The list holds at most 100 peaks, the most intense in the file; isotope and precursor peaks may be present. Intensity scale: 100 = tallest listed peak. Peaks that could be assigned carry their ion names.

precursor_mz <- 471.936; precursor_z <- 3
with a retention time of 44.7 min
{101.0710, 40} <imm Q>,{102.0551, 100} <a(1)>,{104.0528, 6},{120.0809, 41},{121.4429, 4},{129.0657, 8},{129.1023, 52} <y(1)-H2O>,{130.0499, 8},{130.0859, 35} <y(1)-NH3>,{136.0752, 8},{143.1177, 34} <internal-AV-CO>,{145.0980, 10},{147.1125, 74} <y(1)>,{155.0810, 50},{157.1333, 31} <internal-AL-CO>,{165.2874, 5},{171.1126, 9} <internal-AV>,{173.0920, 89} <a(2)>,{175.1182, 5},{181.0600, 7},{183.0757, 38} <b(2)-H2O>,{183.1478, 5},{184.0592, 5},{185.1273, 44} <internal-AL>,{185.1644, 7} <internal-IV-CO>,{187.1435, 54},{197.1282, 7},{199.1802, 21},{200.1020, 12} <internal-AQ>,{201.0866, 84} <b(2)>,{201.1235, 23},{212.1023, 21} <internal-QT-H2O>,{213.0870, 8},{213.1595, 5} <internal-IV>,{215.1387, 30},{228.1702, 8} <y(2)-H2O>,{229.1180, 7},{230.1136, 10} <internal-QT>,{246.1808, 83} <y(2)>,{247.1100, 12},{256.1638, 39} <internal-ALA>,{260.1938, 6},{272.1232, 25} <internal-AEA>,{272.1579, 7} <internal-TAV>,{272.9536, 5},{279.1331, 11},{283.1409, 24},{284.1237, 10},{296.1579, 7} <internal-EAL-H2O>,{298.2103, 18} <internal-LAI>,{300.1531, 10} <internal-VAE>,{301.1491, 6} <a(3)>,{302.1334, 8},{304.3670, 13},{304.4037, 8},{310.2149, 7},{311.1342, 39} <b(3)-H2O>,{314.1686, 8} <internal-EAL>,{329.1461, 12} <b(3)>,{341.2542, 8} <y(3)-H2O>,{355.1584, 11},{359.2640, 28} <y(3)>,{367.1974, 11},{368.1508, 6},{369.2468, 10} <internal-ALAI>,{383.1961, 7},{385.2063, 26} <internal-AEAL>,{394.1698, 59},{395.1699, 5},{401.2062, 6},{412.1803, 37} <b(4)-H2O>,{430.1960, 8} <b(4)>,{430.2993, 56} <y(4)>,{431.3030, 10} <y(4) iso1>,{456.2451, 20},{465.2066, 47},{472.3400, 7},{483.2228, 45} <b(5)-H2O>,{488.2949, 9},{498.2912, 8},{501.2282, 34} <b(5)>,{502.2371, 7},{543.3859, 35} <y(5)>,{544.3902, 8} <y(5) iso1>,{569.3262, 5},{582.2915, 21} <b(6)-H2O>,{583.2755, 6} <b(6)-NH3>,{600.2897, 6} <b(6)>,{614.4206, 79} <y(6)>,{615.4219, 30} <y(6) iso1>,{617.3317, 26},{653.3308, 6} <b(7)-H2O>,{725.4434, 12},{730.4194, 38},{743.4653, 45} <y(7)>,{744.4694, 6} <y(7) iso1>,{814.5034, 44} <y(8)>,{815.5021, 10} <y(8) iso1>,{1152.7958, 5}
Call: EAQTAVAEALAIVK
Confidence: confident, 99%
Runners-up: nothing close
Modified residues: none
Theoretical neutral mass: 1412.7875 Da
Matched intensity: 68%
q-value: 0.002
Protein match: Uncharacterized protein (PCOR1329_LOCUS3810, A0ABN9PKI8)
Measured neutral mass: 1412.786 Da

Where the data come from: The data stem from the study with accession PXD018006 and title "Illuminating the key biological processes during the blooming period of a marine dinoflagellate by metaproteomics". The material is from Prorocentrum donghaiense. Sample details: material: cells (field phytoplankton); setting: coastal sea, dinoflagellate bloom area; extract: tryptic peptides, high-pH reversed-phase fraction. The peptides come from proteins digested with trypsin. The fragmentation method was HCD, and the measurements were made on Q Exactive HF.